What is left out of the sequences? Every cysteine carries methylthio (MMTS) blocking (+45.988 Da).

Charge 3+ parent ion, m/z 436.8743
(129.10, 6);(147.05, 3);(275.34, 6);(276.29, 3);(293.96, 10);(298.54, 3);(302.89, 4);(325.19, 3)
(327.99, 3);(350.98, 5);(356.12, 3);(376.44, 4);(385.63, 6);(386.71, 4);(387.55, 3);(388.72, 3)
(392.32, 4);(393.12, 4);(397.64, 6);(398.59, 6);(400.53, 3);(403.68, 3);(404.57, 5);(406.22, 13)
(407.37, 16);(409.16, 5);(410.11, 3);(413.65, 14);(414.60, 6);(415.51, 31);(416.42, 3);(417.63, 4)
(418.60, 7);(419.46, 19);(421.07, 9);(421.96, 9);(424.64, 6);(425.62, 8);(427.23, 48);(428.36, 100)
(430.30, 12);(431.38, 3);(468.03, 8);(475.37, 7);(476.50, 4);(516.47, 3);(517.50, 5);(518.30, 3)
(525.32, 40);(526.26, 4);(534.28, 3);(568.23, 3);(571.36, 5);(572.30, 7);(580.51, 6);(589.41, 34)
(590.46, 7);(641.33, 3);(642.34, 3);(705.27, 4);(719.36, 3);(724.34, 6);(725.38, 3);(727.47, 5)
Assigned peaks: y9²⁺ 525.32, y10²⁺ 589.41, y8²⁺ 468.03, y4 475.37, y2 275.34, b6 705.27, y6 719.36, y1 147.05
Match: MKDSQDEAEKK (99%)
Modified residues: none; Formula: C52H89N15O22S; Protein match: Calreticulin (BEMITA_LOCUS9608, A0A7S5LJX4); Protein positions: 354-364; Taxon: Bemisia tabaci; Measured neutral mass: 1307.601 Da; Residues the ladder does not order: S4-Q5, A8-E9

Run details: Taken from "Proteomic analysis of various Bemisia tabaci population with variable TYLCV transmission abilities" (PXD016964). Sample: Bemisia tabaci. The sample: material: whole adult insects; medium: cotton seedlings. Peptides were generated by digestion with trypsin. The instrument in this experiment was LTQ Orbitrap Velos. Fragment m/z values are accurate only to about 0.5.